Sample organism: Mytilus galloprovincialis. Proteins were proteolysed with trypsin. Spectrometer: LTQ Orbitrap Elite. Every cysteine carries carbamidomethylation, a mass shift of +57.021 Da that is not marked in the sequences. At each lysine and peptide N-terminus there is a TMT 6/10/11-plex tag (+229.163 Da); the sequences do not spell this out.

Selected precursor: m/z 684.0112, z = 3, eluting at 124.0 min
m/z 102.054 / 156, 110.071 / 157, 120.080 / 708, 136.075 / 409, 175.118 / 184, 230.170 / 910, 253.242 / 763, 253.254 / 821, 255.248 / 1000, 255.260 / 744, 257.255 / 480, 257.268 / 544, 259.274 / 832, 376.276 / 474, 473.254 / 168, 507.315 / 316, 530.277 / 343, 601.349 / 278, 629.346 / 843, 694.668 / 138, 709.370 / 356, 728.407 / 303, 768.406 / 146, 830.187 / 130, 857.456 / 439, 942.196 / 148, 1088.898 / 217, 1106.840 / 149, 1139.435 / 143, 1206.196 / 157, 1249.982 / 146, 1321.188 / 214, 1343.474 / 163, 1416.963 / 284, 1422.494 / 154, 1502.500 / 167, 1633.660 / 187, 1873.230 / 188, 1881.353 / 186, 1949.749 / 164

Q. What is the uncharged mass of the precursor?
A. A neutral mass of 2049.012 Da follows from (m/z − 1.00728) × 3.

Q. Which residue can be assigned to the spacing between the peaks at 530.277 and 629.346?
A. The spacing of 99.069 matches valine (V), whose residue mass is 99.068.

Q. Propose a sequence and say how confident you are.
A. NEGVVEFSSYSDMK
Match probability: 99%

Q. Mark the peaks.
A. E immonium at 102.054; F immonium at 120.080; Y immonium at 136.075; intact tag at 230.170; y1+ at 376.276; b2+ at 473.254; y2+ at 507.315; b3+ at 530.277; a4+ at 601.349; b4+ at 629.346; y4+ at 709.370; b5+ at 728.407; b6+ at 857.456